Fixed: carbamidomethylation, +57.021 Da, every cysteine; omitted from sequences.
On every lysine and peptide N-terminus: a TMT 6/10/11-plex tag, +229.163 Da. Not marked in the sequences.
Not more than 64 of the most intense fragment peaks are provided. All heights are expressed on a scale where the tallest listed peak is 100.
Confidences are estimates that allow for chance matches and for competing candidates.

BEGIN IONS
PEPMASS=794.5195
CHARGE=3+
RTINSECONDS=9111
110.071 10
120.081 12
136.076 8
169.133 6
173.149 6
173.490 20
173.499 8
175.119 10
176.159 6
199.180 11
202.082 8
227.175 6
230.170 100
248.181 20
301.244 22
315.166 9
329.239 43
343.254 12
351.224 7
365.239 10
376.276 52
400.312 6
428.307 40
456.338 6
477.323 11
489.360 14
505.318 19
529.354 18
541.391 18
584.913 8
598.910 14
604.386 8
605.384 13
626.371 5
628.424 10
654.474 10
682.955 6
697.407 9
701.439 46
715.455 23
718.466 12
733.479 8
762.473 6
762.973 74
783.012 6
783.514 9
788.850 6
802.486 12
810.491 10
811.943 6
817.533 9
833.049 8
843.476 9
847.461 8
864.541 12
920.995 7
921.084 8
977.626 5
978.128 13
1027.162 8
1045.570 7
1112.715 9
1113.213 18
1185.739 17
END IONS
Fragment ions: y_1 (376.276); y_2 (477.323); y_3 (605.384); y_4 (718.466); y_5 (817.533); y_9 (1185.739); y_13++ (864.541); y_14++ (921.084); y_15++ (977.626); y_16++ (1027.162); b_1 (329.239); b_2 (428.307); b_3 (541.391); b_4 (654.474); b_8++ (598.910); b_10++ (682.955); b_11++ (733.479); b_12++ (783.012); y_4-NH3 (701.439); y_4-NH3++ (351.224); a_1 (301.244); a_2 (400.312); precursor-NH3+++ (788.850); tag ion (230.170); b_12++ 13C (783.514)
Proposed peptide: VVIIGAGKPATVVLQTK
How sure: 0.99
Chemical formula: C102[13C]12H200N23[15N]3O27 | Mass error: -1.0 ppm | Share of listed intensity explained: 51% | Bond coverage: 12 of 16 | Neutral mass: 2380.537 Da

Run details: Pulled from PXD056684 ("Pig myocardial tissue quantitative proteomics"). This sample is of Sus scrofa domesticus origin. Sample details: strain: Large White; material: myocardial tissue. The sample was digested using trypsin. Instrument: Orbitrap Fusion; fragmentation: HCD.